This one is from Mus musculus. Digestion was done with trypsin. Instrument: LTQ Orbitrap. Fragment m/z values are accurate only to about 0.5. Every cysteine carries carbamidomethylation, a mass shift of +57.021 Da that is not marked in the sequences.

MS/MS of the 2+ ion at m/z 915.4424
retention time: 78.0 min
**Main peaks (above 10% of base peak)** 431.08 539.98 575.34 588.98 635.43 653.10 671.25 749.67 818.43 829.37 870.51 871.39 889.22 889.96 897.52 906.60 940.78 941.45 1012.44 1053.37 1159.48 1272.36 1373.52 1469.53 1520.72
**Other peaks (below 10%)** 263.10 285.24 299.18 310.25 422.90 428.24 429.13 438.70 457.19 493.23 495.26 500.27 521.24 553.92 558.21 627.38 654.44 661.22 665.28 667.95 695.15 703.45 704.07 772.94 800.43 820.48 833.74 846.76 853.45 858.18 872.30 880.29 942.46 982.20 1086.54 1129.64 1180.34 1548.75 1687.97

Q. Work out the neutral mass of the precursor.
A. Multiplying (m/z − 1.00728) by 2 gives a neutral mass of 1828.870 Da.

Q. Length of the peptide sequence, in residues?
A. It has 16 residues.

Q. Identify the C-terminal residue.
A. Residue: lysine (K).

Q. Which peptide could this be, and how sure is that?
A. DGHFTLFAPTNEAFEK[Label:13C(6)], confident

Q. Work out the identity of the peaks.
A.
| m/z | ion |
|---|---|
| 310.25 | b3 |
| 457.19 | b4 |
| 500.27 | y4 |
| 558.21 | b5 |
| 653.10 | b6-H2O |
| 671.25 | b6 |
| 800.43 | b7-H2O |
| 818.43 | b7 |
| 820.48 | y14-H2O^2+ |
| 829.37 | y14^2+ |
| 858.18 | y15^2+ |
| 871.39 | b8-H2O |
| 872.30 | b8-H2O isotope |
| 889.22 | b8 |
| 906.60 | precursor-H2O^2+ |
| 941.45 | y8 |
| 942.46 | y8 isotope |
| 1012.44 | y9 |
| 1159.48 | y10 |
| 1373.52 | y12 or a13 |
| 1520.72 | y13 |
| 1548.75 | b14 |

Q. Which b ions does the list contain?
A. b3, b4, b5, b6, b7, b8 and b14.

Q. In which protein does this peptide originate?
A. Periostin (Postn, Q62009), residues 268 to 283.

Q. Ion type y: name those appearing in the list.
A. y4, y8, y9, y10, y13, y14 and y15.